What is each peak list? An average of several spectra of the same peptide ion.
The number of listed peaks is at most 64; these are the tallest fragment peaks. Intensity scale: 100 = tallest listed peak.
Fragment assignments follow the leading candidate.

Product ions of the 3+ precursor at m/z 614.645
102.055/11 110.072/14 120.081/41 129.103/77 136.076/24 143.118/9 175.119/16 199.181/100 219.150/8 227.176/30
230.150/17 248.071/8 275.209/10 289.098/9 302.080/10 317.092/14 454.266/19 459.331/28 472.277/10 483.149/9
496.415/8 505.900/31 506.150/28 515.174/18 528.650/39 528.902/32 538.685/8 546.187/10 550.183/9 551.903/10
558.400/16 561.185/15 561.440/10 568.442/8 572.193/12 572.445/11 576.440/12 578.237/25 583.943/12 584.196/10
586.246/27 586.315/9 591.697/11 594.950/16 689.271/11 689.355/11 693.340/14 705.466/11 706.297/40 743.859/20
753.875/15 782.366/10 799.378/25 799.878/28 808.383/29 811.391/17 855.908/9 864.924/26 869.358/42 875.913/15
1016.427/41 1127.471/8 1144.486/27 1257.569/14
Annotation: 578.24 -> y4, 706.30 -> y5 +Q, 869.36 -> y6 +Y, 1016.43 -> y7 +F, 1144.49 -> y8 +Q, 1257.57 -> y9 +L, 693.34 -> y10++ +K, 743.86 -> y11++ +T, 808.38 -> y12++ +E, 864.92 -> y13++ +L, 227.18 -> b2 +LL, 689.27 -> y5-NH3, 799.38 -> y12-H2O++, 199.18 -> a2, 230.15 -> int(TK), 472.28 -> int(LETK), 102.06 -> immonium E, 120.08 -> immonium F, 136.08 -> immonium Y, 799.88 -> y12-H2O++ M+1
Best hit: LLETKLQFYQNREC[+57.0215] (99%)
PTMs: carbamidomethylation on C14
Molecular formula: C81H128N22O25S
Calculated monoisotopic mass: 1840.9142 Da
Intensity explained: 45%
Residues whose order the peaks leave open: N11-C14

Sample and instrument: Species: Homo sapiens. Fragmentation mode: HCD.